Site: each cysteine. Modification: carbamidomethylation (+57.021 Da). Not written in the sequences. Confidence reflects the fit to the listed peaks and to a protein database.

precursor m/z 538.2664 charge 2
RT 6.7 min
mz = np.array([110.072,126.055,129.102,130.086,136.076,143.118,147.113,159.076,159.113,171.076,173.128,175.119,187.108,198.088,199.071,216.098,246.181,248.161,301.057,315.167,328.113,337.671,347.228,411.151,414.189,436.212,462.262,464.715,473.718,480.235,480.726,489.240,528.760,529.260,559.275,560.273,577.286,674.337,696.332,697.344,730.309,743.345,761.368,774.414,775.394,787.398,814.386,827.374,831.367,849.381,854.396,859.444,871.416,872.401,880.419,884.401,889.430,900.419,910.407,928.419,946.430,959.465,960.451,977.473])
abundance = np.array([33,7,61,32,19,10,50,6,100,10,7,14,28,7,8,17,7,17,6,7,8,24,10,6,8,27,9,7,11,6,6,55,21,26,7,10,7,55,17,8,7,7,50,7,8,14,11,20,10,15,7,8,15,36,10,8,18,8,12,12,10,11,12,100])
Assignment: SVQSPDDTVK (99%)
Error: -1.0 ppm
Share of listed intensity explained: 50%
Cleavages seen: 8 of 9
Organism: Saccharomyces cerevisiae
Measured neutral mass: 1074.518 Da
Specificity: one end was not made by the enzyme
Ions assigned:
ion	m/z
a2	159.11
y1-H2O	129.10
y6	674.34
y1	147.11
y7	761.37
y8-NH3	872.40
y1-NH3	130.09
b2	187.11
y8-H2O^2	436.21
precursor-H2O^2	529.26
y6^2	337.67
y8	889.43
int. QS	216.10
y8-H2O	871.42
y3	347.23
y4	462.26
int. PDD	328.11
int. QS-H2O	198.09
y5	577.29
y5-H2O	559.28
y2	246.18
b3	315.17

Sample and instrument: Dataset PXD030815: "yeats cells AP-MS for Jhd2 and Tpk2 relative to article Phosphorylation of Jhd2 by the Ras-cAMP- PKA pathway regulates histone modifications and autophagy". The sample was taken from Saccharomyces cerevisiae. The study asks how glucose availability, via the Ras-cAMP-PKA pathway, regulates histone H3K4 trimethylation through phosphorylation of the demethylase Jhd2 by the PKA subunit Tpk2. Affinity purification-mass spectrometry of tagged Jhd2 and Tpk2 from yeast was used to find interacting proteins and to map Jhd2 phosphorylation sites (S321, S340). Conditions of this sample: material: affinity-purified protein complexes from cell lysate; medium: YPD rich medium; time: grown to OD600 1.0; extract: anti-FLAG or IgG bead affinity purification, on-bead trypsin digest. Digestion protease: trypsin. Acquired on Q Exactive HF with HCD.